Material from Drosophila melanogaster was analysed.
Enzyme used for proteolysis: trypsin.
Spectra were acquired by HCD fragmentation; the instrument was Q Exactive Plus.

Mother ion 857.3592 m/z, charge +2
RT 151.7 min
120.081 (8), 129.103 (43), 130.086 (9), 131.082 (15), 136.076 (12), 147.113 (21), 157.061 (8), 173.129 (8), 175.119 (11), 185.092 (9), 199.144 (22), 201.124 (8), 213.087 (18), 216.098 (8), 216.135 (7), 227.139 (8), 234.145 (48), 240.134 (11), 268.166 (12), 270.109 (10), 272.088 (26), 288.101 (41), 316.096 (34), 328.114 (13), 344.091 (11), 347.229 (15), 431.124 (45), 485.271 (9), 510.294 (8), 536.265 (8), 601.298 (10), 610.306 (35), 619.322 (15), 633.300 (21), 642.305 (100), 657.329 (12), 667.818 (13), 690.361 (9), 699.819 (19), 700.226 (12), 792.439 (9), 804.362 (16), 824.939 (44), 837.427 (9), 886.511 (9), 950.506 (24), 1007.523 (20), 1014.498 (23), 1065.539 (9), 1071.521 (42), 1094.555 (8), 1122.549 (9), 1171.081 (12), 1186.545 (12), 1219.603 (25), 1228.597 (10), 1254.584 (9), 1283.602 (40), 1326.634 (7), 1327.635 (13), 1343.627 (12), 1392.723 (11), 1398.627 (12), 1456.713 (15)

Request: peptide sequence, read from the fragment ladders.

The precursor's neutral mass is 1712.704 Da, given m/z 857.3592 and charge 2+.

y-ion ladder, read starting at the C-terminus, from H2O plus a proton (19.018):
y1 147.113: +128.095 = K
y2 234.145: +87.032 = S
y3 347.229: +113.084 = L/I
y4 510.294: +163.065 = Y
y5 657.329: +147.035 = M(+15.99)
y6 804.362: +147.033 = M(+15.99)
y8 1014.498: +210.136 = possibly L/I + P (order not shown)
y9 1071.521: +57.023 = G
y10 1186.545: +115.024 = D
y11 1283.602: +97.057 = P
y12 1398.627: +115.025 = D
MH+ exceeds the last y ion by 315.08, corresponding to possibly C(+125.05) + S (order not shown)

b ladder from the N-terminus, baseline proton = 1.007:
b2 316.096: +315.089 = possibly C(+125.05) + S (order not shown)
b3 431.124: +115.028 = D
b 700.226: +269.102 = a gap that this step does not resolve

Putting the steps together: <gap 315.089>DPDG<gap 210.136>M(+15.99)M(+15.99)YLSK. This is not a full sequence. Mass does not tell L from I, so L stands for either.

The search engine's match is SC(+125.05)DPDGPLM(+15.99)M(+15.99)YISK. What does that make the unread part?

Gap 315.089 -> SC(+125.05) (315.089)
Gap 210.136 -> PL (210.137)
Peptide mass: 1712.710 Da (calculated).

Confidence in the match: 99%
Peak identities:
ion	m/z
y11++	642.305
y2	234.145
b3	431.124
y1-H2O	129.103
y9	1071.521
a2	288.101
y11	1283.602
y11-CH4SO++	610.306
b2	316.096
y11-CH4SO	1219.603
y8-CH4SO	950.506
y8	1014.498
y1	147.113
y11-H2O++	633.300
y9-CH4SO	1007.523
y12++	699.819
int DP	213.087
y6	804.362
y3	347.229
int DPD	328.114
y12-CH4SO++	667.818
imm Y	136.076
y10	1186.545
b6	700.226
y12	1398.627
y5	657.329
int GPL	268.166
int C(+125.05)D	344.091
int PDG	270.109
y1-NH3	130.086
int DP-CO	185.092
y10-CH4SO	1122.549
int IS	201.124
int IS-CO	173.129
y4	510.294
y9++	536.265
y2-H2O	216.135